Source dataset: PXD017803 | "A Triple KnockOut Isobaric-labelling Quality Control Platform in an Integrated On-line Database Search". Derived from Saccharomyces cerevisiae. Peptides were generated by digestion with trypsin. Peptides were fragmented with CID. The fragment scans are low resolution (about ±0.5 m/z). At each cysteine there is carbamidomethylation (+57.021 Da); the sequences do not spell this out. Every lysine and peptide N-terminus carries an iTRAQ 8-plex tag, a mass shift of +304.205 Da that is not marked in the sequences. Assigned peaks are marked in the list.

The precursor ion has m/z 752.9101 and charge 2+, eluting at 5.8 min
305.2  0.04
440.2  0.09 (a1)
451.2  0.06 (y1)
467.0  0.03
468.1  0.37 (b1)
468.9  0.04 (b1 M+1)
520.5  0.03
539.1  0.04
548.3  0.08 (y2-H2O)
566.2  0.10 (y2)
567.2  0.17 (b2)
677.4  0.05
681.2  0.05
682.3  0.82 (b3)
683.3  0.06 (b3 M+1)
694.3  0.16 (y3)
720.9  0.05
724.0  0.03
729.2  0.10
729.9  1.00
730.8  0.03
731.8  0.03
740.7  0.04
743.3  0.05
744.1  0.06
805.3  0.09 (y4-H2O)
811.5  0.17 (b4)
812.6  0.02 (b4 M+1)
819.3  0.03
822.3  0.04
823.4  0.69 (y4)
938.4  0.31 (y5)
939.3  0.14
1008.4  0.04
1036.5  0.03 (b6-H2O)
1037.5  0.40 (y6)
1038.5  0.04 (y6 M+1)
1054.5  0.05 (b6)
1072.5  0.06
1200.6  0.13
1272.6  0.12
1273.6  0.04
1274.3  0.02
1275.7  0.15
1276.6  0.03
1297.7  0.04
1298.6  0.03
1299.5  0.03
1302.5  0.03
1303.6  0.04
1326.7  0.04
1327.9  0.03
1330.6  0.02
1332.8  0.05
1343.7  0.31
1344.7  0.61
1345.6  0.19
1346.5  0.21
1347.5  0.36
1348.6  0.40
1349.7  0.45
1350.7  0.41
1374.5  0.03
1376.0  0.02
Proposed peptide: YVDEQS(fo)K
Assignment confidence: 0.90
Modified residues: formylation on S6 | Theoretical neutral mass: 1503.8030 Da | Error: +1.7 ppm | Intensity explained: 40% | Cleavages seen: 6 of 6 | Precursor neutral mass: 1503.806 Da | Order not fixed by the main ion series: none